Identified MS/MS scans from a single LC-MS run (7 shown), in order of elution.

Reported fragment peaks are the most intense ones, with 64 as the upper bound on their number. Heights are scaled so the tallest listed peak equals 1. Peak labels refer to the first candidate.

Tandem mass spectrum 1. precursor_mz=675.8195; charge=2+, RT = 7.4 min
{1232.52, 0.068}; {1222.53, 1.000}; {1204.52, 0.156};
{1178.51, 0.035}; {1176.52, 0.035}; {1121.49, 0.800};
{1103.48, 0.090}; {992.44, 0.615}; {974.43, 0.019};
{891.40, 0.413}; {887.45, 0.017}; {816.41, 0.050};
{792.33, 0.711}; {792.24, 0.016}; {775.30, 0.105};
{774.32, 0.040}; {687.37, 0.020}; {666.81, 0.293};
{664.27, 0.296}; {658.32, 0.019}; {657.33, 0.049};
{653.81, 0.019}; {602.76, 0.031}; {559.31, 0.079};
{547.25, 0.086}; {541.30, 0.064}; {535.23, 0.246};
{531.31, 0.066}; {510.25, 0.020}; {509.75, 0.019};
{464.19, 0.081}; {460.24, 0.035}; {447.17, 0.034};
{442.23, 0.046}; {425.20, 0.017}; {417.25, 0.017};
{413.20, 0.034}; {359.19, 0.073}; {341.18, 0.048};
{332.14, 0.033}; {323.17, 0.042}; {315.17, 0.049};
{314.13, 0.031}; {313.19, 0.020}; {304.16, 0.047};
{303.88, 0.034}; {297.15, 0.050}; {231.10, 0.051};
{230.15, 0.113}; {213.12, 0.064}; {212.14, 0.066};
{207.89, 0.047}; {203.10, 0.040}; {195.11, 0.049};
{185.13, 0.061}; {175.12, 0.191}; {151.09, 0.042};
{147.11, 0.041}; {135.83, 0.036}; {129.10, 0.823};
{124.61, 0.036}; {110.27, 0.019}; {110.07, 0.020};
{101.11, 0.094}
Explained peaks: 175.12: y(1), 304.16: y(2), 464.19: y(3), 535.23: y(4), 664.27: y(5), 792.33: y(6), 891.40: y(7), 992.44: y(8), 1121.49: y(9), 1222.53: y(10), 230.15: b(2), 359.19: b(3), 460.24: b(4), 559.31: b(5), 687.37: b(6), 816.41: b(7), 887.45: b(8), 1176.52: b(10), 447.17: y(3)-NH3, 774.32: y(6)-H2O, 775.30: y(6)-NH3, 974.43: y(8)-H2O, 1103.48: y(9)-H2O, 1204.52: y(10)-H2O, 602.76: y(10)-H2O++, 212.14: b(2)-H2O, 213.12: b(2)-NH3, 341.18: b(3)-H2O, 442.23: b(4)-H2O, 541.30: b(5)-H2O, 101.11: a(1), 531.31: a(5), 666.81: prec-H2O++, 203.10: int. TE-CO, 231.10: int. TE, 314.13: int. TET-H2O, 332.14: int. TET
Match: KTETVQEAC[Carbamidomethyl]ER [99%]
Precursor mass error: -0.1 ppm | Matched intensity: 78% | Bonds covered: 10 of 10 | Neutral mass: 1349.624 Da | Residues the ladder does not order: none

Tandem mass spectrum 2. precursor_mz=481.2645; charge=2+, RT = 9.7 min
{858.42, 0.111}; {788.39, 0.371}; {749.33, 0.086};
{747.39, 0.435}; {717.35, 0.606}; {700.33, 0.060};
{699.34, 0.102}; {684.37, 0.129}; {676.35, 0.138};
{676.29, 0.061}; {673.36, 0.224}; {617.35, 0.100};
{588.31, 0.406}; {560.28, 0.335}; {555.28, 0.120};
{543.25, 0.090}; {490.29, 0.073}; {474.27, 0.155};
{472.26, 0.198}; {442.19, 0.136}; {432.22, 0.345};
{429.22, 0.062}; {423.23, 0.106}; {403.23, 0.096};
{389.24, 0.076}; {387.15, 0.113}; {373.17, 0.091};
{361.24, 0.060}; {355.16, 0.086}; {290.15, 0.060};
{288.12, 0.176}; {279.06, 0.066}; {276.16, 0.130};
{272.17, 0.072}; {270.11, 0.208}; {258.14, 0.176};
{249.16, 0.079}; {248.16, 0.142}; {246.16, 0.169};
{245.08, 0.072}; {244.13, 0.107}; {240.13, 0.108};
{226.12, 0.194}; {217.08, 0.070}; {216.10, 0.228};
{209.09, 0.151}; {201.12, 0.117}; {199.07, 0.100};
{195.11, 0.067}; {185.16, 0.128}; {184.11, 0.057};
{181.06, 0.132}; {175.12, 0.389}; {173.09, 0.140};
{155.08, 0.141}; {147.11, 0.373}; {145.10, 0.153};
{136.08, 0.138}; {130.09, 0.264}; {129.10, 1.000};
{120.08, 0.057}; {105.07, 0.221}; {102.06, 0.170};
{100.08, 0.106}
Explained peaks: 147.11: y(1), 276.16: y(2), 389.24: y(3), 617.35: y(5), 217.08: b(2), 129.10: y(1)-H2O, 130.09: y(1)-NH3, 258.14: y(2)-H2O, 199.07: b(2)-H2O, 442.19: b(4)-H2O, 555.28: b(5)-H2O, 102.06: a(1), 472.26: prec-H2O++
Match: ESKDILEK [98%]
Precursor mass error: +1.7 ppm | Matched intensity: 27% | Bonds covered: 5 of 7 | Neutral mass: 960.514 Da | Residues the ladder does not order: E1-S2, D4-I5

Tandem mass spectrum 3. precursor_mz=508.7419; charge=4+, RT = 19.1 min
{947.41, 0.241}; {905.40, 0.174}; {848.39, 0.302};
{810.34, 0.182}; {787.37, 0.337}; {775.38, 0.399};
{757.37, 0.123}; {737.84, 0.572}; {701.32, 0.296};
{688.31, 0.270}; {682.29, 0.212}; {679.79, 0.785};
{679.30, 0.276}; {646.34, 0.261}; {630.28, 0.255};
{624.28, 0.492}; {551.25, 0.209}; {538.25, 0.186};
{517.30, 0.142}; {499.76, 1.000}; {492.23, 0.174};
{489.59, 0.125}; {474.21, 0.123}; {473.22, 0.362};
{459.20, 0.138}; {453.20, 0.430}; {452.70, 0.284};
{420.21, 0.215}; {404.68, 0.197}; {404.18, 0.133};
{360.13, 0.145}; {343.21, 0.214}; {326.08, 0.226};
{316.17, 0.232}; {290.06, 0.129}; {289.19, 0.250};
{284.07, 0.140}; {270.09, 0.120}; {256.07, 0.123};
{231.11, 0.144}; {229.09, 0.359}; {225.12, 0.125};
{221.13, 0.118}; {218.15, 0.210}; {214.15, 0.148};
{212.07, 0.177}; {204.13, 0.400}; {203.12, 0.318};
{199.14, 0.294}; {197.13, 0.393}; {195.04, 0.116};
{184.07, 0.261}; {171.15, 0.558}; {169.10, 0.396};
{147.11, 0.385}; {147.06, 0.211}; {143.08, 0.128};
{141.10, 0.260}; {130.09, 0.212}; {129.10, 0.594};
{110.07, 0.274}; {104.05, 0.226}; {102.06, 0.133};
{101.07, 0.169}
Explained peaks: 147.11: y(1), 204.13: y(2), 420.21: y(4), 551.25: y(5), 682.29: y(6), 810.34: y(7), 947.41: y(8), 474.21: y(8)++, 538.25: y(9)++, 624.28: y(11)++, 688.31: y(12)++, 737.84: y(13)++, 492.23: y(13)+++, 787.37: y(14)++, 229.09: b(2), 360.13: b(3), 459.20: b(4), 129.10: y(1)-H2O, 130.09: y(1)-NH3, 679.30: y(12)-H2O++, 679.79: y(12)-NH3++, 212.07: b(2)-NH3, 101.07: Q immonium, 102.06: E immonium, 104.05: M immonium, 110.07: H immonium
Match: NNMVVVQGDKHQMMSEGK [99%]
Precursor mass error: +2.4 ppm | Matched intensity: 44% | Bonds covered: 14 of 17 | Neutral mass: 2030.938 Da | Residues the ladder does not order: G8-D9, S15-E16
Probably co-isolated: QLEEDIAAK, charge 2, m/z 508.77; its peaks: 218.15: y(2), 289.19: y(3), 517.30: y(5), 646.34: y(6), 775.38: y(7)

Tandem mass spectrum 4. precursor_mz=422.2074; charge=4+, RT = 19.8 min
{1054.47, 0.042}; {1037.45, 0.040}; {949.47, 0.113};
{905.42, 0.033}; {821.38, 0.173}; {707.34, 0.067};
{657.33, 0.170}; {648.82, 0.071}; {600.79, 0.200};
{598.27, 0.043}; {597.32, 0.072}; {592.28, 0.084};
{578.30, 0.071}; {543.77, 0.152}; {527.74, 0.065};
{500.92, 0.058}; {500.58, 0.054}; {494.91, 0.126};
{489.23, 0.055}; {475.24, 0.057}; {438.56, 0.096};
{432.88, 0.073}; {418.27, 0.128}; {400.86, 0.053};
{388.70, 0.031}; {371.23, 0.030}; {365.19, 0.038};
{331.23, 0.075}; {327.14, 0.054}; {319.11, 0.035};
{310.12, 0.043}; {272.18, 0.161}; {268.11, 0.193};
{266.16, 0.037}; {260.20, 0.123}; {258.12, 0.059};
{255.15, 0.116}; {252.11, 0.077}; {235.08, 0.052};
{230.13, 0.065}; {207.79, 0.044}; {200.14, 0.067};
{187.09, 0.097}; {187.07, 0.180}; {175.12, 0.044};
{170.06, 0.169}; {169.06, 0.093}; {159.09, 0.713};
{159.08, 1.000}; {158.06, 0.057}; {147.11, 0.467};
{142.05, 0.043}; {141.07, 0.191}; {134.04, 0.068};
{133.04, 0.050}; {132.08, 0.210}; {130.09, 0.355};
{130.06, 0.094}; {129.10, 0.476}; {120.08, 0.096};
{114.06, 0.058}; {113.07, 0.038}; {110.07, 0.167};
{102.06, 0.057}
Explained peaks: 147.11: y(1), 260.20: y(2), 331.23: y(3), 418.27: y(4), 578.30: y(5), 707.34: y(6), 821.38: y(7), 949.47: y(8), 475.24: y(8)++, 543.77: y(9)++, 600.79: y(10)++, 400.86: y(10)+++, 657.33: y(11)++, 438.56: y(11)+++, 500.58: y(12)+++, 187.07: b(2), 129.10: y(1)-H2O, 130.09: y(1)-NH3, 592.28: y(10)-NH3++, 648.82: y(11)-NH3++, 169.06: b(2)-H2O, 159.08: a(2), 230.13: int. AW-CO, 252.11: int. NH, 258.12: int. AW, 266.16: int. HK, 319.11: int. C[Carbamidomethyl]SA, 365.19: int. LNH, 102.06: E immonium, 110.07: H immonium, 133.04: C(cam) immonium, 159.09: W immonium, 500.92: y(12)+++ iso1
Match: DAWLNHKNEC[Carbamidomethyl]SAIK [99%]
Precursor mass error: +0.8 ppm | Matched intensity: 69% | Bonds covered: 12 of 13 | Neutral mass: 1684.800 Da | Residues the ladder does not order: D1-A2

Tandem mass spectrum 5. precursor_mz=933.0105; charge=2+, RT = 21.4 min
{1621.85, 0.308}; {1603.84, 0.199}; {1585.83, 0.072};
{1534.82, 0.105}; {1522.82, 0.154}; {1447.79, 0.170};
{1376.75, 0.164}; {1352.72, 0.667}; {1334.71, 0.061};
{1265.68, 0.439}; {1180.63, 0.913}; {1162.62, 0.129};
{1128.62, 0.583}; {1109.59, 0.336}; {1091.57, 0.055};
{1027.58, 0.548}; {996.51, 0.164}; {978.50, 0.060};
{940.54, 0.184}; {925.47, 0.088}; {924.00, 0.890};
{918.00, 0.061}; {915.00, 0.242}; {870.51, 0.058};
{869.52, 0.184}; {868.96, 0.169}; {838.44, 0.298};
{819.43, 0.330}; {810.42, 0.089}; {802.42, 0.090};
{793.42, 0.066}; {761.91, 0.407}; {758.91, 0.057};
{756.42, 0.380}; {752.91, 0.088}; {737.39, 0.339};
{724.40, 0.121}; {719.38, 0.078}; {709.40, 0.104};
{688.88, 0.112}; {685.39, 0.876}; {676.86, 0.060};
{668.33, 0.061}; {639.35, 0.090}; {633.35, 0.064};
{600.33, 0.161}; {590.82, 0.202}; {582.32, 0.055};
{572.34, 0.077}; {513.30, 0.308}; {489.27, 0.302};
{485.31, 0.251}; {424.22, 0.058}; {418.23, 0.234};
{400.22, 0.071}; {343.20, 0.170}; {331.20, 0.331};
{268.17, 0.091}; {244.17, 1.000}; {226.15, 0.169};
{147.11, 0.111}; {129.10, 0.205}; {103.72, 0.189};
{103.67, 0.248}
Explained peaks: 147.11: y(1), 244.17: y(2), 331.20: y(3), 418.23: y(4), 489.27: y(5), 685.39: y(7), 756.42: y(8), 940.54: y(10), 1027.58: y(11), 1128.62: y(12), 1265.68: y(13), 633.35: y(13)++, 1352.72: y(14), 676.86: y(14)++, 1522.82: y(16), 761.91: y(16)++, 819.43: y(17)++, 868.96: y(18)++, 343.20: b(3), 400.22: b(4), 513.30: b(5), 600.33: b(6), 737.39: b(7), 838.44: b(8), 925.47: b(9), 996.51: b(10), 1109.59: b(11), 1180.63: b(12), 590.82: b(12)++, 639.35: b(13)++, 1376.75: b(14), 688.88: b(14)++, 1447.79: b(15), 724.40: b(15)++, 1534.82: b(16), 1621.85: b(17), 129.10: y(1)-H2O, 226.15: y(2)-H2O, 1334.71: y(14)-H2O, 752.91: y(16)-H2O++, 810.42: y(17)-H2O++, 582.32: b(6)-H2O, 719.38: b(7)-H2O, 978.50: b(10)-H2O, 1162.62: b(12)-H2O, 758.91: b(16)-H2O++, 1603.84: b(17)-H2O, 802.42: b(17)-H2O++, 485.31: a(5), 572.34: a(6), 709.40: a(7), 924.00: prec-H2O++, 268.17: int. APV
Match: KVDGISHTSALAPVASSPK [99%]
Precursor mass error: +0.5 ppm | Matched intensity: 91% | Bonds covered: 18 of 18 | Neutral mass: 1864.006 Da | Residues the ladder does not order: none

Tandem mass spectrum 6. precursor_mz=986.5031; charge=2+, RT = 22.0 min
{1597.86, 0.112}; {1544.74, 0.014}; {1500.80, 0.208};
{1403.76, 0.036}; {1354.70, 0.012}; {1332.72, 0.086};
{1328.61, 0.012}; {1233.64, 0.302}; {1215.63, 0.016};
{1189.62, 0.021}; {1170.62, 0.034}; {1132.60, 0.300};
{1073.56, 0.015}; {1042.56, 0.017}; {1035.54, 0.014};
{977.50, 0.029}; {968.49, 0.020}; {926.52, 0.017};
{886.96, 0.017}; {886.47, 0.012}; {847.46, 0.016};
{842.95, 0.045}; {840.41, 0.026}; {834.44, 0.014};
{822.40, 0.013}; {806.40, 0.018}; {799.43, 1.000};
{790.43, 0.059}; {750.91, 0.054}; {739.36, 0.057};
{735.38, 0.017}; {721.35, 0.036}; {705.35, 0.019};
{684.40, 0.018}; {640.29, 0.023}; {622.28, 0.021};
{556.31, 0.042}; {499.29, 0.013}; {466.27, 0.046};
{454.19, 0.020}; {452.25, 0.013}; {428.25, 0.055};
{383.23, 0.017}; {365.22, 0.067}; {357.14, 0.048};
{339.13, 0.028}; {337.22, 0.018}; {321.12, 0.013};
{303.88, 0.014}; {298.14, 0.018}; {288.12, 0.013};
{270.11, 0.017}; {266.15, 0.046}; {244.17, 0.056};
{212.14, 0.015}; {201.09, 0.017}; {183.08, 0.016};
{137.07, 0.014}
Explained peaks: 244.17: y(2), 428.25: y(4), 499.29: y(5), 556.31: y(6), 684.40: y(7), 847.46: y(8), 1035.54: y(10), 1132.60: y(11), 1233.64: y(12), 1332.72: y(13), 1403.76: y(14), 1500.80: y(15), 750.91: y(15)++, 1597.86: y(16), 799.43: y(16)++, 842.95: y(17)++, 886.47: y(18)++, 201.09: b(2), 288.12: b(3), 640.29: b(7), 739.36: b(8), 840.41: b(9), 1544.74: b(16), 1215.63: y(12)-H2O, 790.43: y(16)-H2O++, 183.08: b(2)-H2O, 270.11: b(3)-H2O, 357.14: b(4)-H2O, 454.19: b(5)-H2O, 622.28: b(7)-H2O, 721.35: b(8)-H2O, 822.40: b(9)-H2O, 977.50: prec-H2O++, 266.15: int. PPA, 365.22: int. PPAV, 466.27: int. PPAVT, 886.96: y(18)++ iso1
Match: EASSPPAVTPSTYKGAPSPK [99%]
Precursor mass error: -1.7 ppm | Matched intensity: 89% | Bonds covered: 15 of 19 | Neutral mass: 1970.992 Da | Residues the ladder does not order: E1-A2, S11-T12, P17-S18, P19-K20

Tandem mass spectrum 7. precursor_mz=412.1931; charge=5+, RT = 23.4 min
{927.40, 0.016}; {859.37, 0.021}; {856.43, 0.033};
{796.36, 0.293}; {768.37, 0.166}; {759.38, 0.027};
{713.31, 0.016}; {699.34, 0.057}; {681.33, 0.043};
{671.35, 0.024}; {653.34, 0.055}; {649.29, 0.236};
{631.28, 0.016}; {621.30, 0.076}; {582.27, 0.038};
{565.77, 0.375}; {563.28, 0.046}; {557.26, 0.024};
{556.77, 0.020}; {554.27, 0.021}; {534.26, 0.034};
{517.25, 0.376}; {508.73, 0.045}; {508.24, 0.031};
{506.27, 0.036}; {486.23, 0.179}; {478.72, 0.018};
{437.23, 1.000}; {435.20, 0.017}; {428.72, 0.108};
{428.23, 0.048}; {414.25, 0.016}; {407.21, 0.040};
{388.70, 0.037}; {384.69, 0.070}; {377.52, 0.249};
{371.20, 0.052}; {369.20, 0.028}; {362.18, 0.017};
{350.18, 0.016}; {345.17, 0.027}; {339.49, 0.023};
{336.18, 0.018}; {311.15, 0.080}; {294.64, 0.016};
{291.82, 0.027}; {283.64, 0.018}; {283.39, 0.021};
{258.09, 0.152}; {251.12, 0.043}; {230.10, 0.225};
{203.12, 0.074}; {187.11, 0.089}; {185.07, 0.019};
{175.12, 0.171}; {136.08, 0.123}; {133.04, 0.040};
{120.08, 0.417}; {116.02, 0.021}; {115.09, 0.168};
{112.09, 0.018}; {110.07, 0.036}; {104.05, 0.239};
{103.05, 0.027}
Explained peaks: 175.12: y(1), 369.20: y(3), 563.28: y(5), 388.70: y(7)++, 437.23: y(8)++, 291.82: y(8)+++, 517.25: y(9)++, 345.17: y(9)+++, 565.77: y(10)++, 377.52: y(10)+++, 371.20: b(3), 486.23: b(4), 649.29: b(5), 796.36: b(6), 927.40: b(7), 759.38: y(7)-NH3, 856.43: y(8)-NH3, 428.72: y(8)-NH3++, 508.73: y(9)-NH3++, 557.26: y(10)-NH3++, 187.11: a(2), 621.30: a(5), 768.37: a(6), 230.10: int. PC[Carbamidomethyl]-CO, 258.09: int. PC[Carbamidomethyl], 435.20: int. RDY, 534.26: int. VRDY, 582.27: int. RDYF, 104.05: M immonium, 110.07: H immonium, 112.09: R-NH3 immonium, 120.08: F immonium, 133.04: C(cam) immonium, 136.08: Y immonium
Match: DVRDYFMPC[Carbamidomethyl]PGRGHGHR [99%]
Precursor mass error: +1.1 ppm | Matched intensity: 82% | Bonds covered: 11 of 16 | Neutral mass: 2055.929 Da | Residues the ladder does not order: D1-R3, G11-R12, G13-H14, G15-H16

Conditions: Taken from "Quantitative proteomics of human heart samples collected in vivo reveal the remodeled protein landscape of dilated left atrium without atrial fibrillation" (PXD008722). Sample source (organism): Homo sapiens. Digestion enzyme: trypsin. Mass spectrometer Q Exactive, fragmentation HCD.